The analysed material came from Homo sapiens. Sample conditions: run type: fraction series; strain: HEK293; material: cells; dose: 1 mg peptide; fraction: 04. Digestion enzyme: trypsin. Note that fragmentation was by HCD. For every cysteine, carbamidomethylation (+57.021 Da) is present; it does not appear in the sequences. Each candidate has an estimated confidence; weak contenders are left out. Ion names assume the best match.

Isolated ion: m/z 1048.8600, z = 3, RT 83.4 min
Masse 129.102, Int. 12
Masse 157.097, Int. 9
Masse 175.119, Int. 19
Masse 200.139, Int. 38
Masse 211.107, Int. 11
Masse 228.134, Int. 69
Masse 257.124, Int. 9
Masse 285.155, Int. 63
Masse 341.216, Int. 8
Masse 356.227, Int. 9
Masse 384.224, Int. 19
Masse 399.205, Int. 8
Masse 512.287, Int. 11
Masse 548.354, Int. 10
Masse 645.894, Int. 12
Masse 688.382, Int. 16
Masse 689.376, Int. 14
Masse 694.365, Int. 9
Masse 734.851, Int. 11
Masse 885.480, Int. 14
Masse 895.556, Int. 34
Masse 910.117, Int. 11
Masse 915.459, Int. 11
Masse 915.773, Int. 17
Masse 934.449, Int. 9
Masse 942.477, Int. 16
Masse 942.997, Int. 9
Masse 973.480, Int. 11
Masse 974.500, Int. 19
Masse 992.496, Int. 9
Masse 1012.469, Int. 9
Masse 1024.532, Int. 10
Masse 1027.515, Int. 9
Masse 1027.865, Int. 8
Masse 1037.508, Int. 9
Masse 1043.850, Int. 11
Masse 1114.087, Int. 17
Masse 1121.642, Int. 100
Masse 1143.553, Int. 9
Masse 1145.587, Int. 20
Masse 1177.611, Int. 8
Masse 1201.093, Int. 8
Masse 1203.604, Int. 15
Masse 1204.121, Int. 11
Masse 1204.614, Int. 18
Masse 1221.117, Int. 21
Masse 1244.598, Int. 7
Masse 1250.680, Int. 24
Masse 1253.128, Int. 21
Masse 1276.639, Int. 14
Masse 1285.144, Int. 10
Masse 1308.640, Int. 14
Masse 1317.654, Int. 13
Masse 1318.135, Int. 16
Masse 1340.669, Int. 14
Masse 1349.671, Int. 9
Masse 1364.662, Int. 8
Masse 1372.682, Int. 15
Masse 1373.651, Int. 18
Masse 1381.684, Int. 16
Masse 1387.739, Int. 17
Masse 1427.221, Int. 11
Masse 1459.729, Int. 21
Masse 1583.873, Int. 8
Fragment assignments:
175.12,y1
548.35,y4
895.56,y7
1121.64,y9
1250.68,y10
1387.74,y11
694.37,y11^2
974.50,y15^2
1145.59,y18^2
1253.13,y20^2
228.13,b2
285.16,b3
384.22,b4
512.29,b5
1012.47,b17^2
1583.87,y13-CH4SO
1201.09,y19-NH3^2
1244.60,y20-NH3^2
1308.64,y21-NH3^2
1372.68,y22-NH3^2
211.11,b2-NH3
1317.65,b12-NH3
200.14,a2
356.23,a4
129.10,int GV-CO
157.10,int GV
257.12,int QQ
Suggested sequence: NLGVQQSQGWVHYM(+15.99)IHEPEPHILLFR - 99%
Mods: oxidation on M14 | Molecular formula: C144H214N40O38S | Calculated monoisotopic mass: 3143.5763 Da | Error: -5.8 ppm | Explained intensity: 57% | Bonds covered: 13 of 25 | Protein's organism: Homo sapiens | Residues the ladder does not order: N1-L2, S7-Q8, G9-V11, H12-I15, P18-E19, P20-I22, L23-F25